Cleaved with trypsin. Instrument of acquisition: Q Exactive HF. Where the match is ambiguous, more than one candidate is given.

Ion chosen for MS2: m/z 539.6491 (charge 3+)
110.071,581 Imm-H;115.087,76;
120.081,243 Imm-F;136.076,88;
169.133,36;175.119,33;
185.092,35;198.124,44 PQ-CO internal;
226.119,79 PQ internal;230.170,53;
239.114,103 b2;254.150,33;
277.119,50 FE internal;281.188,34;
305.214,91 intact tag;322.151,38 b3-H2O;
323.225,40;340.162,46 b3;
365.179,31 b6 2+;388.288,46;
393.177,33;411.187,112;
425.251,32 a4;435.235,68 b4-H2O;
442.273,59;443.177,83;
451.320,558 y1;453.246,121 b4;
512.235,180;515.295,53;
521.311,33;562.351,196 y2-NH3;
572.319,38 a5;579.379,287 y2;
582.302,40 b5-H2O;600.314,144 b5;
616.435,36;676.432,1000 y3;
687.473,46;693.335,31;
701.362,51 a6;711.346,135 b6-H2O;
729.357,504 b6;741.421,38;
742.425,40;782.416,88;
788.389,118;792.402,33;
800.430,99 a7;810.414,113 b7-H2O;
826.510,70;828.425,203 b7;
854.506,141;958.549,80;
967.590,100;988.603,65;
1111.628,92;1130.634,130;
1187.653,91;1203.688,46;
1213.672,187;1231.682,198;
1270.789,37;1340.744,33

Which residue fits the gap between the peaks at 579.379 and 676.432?
Gap of 97.053 observed, consistent with residue mass 97.053 for proline (P).

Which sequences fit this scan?
HTTIFEVLPQK[TMTpro]
Est. probability: 99%

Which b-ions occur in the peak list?
b2, b3, b4, b5, b6 and b7.

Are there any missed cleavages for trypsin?
Zero missed sites.

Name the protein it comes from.
Serotransferrin (Tf, P12346), residues 226 to 236 (not unique: other genes encoding it, 1).

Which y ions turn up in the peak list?
y1, y2 and y3.